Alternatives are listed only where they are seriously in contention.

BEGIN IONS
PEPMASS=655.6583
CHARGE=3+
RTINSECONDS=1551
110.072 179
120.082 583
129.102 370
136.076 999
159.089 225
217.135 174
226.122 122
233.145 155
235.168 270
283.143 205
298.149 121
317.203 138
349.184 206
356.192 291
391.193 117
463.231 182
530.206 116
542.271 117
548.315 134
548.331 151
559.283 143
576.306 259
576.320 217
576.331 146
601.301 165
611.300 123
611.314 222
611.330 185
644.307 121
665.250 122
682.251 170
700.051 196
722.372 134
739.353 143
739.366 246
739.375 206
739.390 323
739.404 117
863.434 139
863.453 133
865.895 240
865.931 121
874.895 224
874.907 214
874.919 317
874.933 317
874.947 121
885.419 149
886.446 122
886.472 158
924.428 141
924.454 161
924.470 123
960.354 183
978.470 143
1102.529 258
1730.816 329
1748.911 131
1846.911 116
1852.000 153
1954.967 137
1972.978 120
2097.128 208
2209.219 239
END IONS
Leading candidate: YGKNLYFTDWKMNSVV, probability 99%
Modifications: none
Protein match: Nidogen-1 (NID1, P14543)
Location: 1159-1174
Ions assigned:
mz,ion
120.082,imm F
136.076,imm Y
159.089,imm W
349.184,b3
391.193,internal NLY
463.231,b4
548.315,a5
559.283,b5-NH3
576.320,b5
601.301,y15^3
722.372,b6-NH3
739.375,b6
863.453,y7
865.895,b14-H2O^2
874.907,b14^2
886.446,b7
924.454,b15^2
978.470,y8
1102.529,b9
1730.816,b14-H2O

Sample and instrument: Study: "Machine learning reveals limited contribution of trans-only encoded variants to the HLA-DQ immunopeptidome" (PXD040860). The sample comes from Homo sapiens. Sample conditions: run type: fraction series; strain: IHW09004; material: HLA-homozygous B lymphoblastoid cells; medium: RPMI with 15% fetal bovine serum and sodium pyruvate; extract: HLA-DQ-bound peptides (SPVL3 antibody affinity eluate); fraction: RP-HPLC fraction 24. Prep note: protease digestion skipped. Source instrument: TripleTOF 5600.